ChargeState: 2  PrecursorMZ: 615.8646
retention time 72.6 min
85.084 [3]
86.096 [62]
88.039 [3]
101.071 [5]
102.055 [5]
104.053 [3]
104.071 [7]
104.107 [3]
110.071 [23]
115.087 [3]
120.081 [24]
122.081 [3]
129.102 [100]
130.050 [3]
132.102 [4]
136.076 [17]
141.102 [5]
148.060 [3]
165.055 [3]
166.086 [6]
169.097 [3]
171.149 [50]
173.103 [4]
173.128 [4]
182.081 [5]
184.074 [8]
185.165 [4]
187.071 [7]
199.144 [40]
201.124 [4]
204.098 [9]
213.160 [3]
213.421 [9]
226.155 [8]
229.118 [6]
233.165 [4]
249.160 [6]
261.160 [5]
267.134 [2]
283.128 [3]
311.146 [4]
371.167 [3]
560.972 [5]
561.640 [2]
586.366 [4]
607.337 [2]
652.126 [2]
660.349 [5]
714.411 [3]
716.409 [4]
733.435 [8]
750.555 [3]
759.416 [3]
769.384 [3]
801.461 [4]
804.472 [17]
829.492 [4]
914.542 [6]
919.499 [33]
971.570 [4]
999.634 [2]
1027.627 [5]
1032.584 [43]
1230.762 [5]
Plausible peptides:
- VVIDAFRLINA (99%)
Error: +1.2 ppm
Identified fragments: 86.096 = imm(L/I), 171.149 = a2, 1032.584 = y9, 199.144 = b2, 919.499 = y8, 120.081 = imm(F), 804.472 = y7, 204.098 = y2, 733.435 = y6, 187.071 = y2-NH3, 914.542 = b8, 229.118 = int. ID, 1027.627 = b9, 716.409 = y6-NH3, 185.165 = int. VI-CO, 586.366 = y5, 201.124 = int. ID-CO, 801.461 = b7, 88.039 = imm(D), 213.160 = int. VI, 999.634 = a9

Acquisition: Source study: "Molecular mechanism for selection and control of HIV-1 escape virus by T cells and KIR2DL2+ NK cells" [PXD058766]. Species listed for the study: Homo sapiens and Human immunodeficiency virus 1. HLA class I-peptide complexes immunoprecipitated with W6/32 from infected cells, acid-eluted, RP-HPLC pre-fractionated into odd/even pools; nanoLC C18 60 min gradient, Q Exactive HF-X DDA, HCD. Sample conditions: strain: CD4.221-C*12:02; material: B lymphoblastoid cells; treatment: HIV-1 NL4-3 PolV472A infection; genotype: virus Pol V472A mutant; time: 3 days post infection; extract: HLA class I peptides (W6/32 immunoprecipitation); fraction: even fraction pool. Digestion: none; peptides measured without protease treatment.